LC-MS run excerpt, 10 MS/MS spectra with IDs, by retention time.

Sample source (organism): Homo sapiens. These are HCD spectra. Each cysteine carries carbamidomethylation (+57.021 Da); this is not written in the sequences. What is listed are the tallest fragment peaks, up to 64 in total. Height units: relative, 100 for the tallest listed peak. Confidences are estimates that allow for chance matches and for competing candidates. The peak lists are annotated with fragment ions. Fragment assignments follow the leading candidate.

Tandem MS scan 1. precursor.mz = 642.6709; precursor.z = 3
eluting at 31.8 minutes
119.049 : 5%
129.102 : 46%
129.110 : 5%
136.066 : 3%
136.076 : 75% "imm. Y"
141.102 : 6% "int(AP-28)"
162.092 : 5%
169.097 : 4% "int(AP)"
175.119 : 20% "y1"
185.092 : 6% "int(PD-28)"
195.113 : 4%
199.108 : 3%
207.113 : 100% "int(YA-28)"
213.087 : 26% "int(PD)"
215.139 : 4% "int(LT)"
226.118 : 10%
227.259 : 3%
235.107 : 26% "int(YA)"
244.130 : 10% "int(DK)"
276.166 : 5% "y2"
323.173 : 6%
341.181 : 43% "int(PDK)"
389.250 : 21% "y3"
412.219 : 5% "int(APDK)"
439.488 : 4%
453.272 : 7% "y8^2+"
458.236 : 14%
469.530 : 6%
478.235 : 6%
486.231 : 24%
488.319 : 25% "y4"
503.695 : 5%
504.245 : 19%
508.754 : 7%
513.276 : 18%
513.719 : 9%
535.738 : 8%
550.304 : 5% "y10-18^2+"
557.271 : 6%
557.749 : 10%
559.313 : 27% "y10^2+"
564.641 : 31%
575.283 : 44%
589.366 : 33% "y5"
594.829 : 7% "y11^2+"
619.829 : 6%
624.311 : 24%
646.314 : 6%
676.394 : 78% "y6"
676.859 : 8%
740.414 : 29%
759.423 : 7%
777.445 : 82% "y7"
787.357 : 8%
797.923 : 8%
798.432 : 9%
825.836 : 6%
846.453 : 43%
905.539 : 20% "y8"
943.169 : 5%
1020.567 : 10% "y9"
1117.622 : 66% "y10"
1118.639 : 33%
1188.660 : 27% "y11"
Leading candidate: AFAERYAPDKTSTVLTR, 0.98
PTMs: none
Calculated monoisotopic mass: 1925.0007 Da

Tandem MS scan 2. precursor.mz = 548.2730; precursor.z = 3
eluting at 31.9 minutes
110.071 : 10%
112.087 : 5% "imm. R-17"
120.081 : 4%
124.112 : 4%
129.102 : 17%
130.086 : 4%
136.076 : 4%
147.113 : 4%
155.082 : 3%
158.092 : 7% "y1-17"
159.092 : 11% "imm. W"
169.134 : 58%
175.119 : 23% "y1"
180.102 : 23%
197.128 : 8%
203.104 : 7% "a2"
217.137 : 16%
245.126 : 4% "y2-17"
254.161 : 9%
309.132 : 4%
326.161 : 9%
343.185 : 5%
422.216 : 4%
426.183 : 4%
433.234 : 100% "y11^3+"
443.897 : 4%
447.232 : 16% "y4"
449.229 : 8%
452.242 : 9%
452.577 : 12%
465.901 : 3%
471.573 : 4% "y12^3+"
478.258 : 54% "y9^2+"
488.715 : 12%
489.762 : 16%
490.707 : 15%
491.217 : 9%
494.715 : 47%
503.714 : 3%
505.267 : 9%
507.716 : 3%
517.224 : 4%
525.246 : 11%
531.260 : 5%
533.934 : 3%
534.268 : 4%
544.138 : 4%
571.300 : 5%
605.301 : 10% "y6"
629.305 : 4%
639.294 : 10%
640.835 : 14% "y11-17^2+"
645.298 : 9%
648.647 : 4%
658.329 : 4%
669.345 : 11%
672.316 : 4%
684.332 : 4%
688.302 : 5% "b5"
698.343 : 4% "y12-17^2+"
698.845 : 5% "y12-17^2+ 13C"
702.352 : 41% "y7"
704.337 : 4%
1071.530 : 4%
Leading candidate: TEDWRPRPGTGQSR, 0.90
PTMs: none
Calculated monoisotopic mass: 1641.7972 Da

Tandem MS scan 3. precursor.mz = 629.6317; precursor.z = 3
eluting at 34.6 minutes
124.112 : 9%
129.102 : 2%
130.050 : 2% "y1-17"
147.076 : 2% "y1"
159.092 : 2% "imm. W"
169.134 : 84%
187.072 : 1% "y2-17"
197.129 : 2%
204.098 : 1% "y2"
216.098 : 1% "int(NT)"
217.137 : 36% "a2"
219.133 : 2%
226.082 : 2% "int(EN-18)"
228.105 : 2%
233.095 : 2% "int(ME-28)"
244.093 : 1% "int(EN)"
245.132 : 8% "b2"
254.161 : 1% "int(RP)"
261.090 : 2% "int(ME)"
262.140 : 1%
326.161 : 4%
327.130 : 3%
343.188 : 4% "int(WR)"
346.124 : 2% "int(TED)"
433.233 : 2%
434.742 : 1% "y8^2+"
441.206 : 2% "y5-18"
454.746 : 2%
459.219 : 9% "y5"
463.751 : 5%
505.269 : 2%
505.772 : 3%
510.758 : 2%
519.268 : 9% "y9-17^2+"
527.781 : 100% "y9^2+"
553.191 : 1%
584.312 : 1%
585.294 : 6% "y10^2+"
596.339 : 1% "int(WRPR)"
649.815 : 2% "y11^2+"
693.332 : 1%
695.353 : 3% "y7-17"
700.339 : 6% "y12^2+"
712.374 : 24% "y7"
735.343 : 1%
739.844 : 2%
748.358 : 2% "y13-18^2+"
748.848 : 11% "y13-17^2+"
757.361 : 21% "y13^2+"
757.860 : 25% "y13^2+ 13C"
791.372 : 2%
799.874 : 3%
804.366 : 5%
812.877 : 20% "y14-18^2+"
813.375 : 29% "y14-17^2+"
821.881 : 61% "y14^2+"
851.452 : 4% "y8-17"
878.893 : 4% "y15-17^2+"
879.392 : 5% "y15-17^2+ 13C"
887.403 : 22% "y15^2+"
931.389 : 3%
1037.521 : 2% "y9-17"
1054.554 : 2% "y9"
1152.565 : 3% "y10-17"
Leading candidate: LMENTEDWRPRPGTGQ, 0.99
PTMs: none
Calculated monoisotopic mass: 1885.8741 Da

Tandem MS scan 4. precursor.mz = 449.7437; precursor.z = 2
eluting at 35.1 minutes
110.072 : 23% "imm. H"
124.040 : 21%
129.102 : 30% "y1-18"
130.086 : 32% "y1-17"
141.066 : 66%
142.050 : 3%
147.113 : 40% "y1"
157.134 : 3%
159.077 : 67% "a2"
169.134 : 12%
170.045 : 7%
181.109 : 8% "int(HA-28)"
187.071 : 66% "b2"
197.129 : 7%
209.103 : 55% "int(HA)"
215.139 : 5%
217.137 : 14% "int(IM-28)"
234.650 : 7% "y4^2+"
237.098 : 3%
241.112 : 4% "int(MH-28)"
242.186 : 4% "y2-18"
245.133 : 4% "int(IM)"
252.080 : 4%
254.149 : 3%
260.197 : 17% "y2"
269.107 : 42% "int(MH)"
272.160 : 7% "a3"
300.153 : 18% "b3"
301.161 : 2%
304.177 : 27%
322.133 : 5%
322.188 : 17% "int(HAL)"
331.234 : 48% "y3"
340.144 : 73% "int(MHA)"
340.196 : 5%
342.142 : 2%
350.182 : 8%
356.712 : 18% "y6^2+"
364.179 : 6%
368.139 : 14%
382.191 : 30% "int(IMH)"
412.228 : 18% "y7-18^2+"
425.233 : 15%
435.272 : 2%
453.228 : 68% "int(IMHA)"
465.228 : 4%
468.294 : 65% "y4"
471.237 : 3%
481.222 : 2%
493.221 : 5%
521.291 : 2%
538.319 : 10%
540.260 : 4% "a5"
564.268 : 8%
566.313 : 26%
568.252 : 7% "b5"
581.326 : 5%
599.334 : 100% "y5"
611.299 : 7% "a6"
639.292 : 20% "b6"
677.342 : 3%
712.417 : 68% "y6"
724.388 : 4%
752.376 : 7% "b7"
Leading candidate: GEIMHALK, 0.99
PTMs: none
Calculated monoisotopic mass: 897.4742 Da

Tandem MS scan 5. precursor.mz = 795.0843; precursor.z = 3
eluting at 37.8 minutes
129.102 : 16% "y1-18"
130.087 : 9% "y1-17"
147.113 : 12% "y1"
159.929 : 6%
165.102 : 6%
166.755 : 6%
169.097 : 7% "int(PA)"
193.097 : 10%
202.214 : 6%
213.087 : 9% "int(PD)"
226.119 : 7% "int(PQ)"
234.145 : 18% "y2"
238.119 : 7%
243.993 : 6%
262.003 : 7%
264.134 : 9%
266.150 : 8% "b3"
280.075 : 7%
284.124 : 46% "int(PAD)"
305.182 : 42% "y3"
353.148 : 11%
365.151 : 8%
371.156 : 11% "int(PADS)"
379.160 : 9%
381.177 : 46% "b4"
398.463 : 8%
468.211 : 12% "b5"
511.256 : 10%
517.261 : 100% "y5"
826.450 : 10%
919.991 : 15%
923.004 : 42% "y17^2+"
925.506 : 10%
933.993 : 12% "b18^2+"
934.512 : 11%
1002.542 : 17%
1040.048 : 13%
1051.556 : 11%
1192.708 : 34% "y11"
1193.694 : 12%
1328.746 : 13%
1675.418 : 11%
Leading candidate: PPADSAPQQNGQPLRPLVPDASK, 0.90
PTMs: none
Calculated monoisotopic mass: 2382.2292 Da

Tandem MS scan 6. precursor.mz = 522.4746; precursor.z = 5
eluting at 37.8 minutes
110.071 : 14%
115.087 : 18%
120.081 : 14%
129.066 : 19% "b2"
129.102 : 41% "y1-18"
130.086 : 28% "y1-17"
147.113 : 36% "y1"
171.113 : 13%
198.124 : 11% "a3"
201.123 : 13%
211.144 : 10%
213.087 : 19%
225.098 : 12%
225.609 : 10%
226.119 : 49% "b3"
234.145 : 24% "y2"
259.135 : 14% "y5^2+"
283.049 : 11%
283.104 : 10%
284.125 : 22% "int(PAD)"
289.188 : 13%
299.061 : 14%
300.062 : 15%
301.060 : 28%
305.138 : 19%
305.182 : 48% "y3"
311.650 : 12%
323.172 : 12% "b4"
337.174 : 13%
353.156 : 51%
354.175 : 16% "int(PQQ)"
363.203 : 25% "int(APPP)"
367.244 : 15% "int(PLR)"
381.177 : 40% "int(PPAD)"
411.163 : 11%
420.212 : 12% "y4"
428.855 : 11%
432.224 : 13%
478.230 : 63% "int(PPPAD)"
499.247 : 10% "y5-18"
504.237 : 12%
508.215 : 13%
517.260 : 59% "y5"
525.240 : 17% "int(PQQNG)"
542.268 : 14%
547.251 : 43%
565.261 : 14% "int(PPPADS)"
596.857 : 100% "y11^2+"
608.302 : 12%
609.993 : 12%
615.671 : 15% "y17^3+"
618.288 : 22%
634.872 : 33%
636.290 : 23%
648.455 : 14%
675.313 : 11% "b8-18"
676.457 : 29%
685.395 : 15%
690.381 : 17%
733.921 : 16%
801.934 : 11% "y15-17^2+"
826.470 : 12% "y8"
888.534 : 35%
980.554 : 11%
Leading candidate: GAPPPADSAPQQNGQPLRPLVPDASK, 0.90
PTMs: none
Calculated monoisotopic mass: 2607.3405 Da

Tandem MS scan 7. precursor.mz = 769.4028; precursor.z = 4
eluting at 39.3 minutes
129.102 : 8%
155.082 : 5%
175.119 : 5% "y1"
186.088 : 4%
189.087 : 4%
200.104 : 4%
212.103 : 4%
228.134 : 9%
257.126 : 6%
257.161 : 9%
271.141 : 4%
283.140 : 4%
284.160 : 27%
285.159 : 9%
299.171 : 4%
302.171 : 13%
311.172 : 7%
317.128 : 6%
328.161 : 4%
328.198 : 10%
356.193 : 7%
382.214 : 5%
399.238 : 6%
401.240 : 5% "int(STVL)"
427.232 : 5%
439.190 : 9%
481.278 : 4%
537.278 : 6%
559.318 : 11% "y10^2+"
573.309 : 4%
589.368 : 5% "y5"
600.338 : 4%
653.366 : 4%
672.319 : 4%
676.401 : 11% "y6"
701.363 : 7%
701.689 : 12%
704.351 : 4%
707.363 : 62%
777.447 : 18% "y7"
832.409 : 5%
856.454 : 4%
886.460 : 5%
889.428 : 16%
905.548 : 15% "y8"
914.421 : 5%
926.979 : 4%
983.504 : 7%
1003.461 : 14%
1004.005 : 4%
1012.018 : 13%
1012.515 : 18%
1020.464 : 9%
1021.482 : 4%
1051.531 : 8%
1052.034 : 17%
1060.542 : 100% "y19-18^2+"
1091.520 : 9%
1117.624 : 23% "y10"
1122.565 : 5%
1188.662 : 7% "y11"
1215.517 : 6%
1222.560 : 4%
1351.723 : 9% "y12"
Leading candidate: [Acetyl]-TSRPPWAVDPAFAERYAPDKTSTVLTR, 0.90
PTMs: acetylation on the N-terminus
Calculated monoisotopic mass: 3073.5621 Da

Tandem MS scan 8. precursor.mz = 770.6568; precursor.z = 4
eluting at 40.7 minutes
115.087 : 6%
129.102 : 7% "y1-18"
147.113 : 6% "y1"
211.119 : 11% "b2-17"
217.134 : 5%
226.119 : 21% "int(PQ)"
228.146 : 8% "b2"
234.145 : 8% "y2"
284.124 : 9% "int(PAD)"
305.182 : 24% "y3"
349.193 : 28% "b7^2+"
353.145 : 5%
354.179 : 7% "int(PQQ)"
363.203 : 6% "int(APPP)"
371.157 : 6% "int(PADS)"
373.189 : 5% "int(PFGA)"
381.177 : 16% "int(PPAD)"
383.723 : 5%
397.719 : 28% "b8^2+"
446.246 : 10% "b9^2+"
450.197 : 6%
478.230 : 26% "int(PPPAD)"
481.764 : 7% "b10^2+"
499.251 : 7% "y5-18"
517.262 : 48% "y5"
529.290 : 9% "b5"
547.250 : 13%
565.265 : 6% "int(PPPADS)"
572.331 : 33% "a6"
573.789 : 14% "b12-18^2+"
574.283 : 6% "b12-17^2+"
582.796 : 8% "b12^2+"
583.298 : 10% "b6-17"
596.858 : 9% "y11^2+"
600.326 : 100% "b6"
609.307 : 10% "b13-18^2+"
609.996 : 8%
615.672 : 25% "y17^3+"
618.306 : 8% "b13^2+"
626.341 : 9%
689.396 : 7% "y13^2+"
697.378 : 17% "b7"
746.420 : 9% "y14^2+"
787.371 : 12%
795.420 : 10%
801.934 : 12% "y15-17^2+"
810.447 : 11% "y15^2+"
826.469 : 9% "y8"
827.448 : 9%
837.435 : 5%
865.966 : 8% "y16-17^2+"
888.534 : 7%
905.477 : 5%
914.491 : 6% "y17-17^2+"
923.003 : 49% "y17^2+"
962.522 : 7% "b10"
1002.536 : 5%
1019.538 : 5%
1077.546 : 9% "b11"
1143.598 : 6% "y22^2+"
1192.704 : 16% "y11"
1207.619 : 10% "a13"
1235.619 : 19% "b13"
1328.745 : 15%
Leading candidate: ARPFGAPPPADSAPQQNGQPLRPLVPDASK, 0.99
PTMs: none
Calculated monoisotopic mass: 3078.5999 Da

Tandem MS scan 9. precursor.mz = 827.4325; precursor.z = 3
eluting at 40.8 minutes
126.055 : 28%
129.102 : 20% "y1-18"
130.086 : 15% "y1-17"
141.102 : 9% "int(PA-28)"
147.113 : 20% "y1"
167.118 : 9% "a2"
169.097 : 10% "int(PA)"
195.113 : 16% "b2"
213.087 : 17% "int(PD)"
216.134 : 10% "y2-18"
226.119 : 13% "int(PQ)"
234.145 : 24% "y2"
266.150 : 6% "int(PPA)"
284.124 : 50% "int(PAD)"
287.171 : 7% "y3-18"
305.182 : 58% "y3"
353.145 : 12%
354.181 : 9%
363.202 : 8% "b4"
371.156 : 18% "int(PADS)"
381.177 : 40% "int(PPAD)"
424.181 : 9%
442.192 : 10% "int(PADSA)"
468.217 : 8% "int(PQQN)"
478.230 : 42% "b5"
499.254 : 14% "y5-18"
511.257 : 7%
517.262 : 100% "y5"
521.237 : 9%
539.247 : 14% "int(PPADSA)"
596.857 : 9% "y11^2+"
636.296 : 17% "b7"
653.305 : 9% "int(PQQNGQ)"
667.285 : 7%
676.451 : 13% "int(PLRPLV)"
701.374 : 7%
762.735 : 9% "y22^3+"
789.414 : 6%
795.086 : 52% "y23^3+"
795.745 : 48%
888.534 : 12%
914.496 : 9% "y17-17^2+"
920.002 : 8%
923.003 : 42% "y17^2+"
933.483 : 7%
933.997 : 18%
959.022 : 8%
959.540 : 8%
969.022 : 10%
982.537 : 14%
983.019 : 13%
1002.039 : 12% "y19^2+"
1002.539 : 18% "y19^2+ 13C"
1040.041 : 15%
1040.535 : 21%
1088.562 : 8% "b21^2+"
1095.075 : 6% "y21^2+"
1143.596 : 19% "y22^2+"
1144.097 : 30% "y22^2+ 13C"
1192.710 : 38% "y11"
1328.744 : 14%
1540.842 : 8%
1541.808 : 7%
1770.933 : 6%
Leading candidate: PPPADSAPQQNGQPLRPLVPDASK, 0.90
PTMs: none
Calculated monoisotopic mass: 2479.2819 Da

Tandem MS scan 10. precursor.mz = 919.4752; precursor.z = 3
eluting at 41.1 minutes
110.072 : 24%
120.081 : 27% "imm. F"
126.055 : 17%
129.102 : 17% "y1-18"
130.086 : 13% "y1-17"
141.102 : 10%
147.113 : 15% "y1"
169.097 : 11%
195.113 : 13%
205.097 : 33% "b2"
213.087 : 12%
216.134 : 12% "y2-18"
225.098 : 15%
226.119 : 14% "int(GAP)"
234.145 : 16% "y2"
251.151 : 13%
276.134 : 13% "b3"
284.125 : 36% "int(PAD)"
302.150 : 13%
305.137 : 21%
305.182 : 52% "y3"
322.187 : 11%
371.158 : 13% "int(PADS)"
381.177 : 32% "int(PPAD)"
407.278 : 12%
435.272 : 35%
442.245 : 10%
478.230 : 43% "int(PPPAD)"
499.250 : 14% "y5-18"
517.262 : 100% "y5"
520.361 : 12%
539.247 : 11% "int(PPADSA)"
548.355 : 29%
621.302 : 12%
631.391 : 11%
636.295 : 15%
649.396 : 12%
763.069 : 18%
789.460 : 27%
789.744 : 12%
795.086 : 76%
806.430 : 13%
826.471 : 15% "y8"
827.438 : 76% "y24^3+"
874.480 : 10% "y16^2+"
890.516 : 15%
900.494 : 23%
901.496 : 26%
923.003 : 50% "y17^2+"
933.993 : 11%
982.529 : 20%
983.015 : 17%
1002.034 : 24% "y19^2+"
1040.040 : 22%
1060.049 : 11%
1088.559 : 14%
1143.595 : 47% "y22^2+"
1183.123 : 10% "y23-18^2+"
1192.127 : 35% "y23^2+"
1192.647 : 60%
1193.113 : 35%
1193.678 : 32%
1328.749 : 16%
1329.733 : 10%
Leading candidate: FGAPPPADSAPQQNGQPLRPLVPDASK as its M+1 isotope, 0.90
PTMs: none
Calculated monoisotopic mass: 2754.4089 Da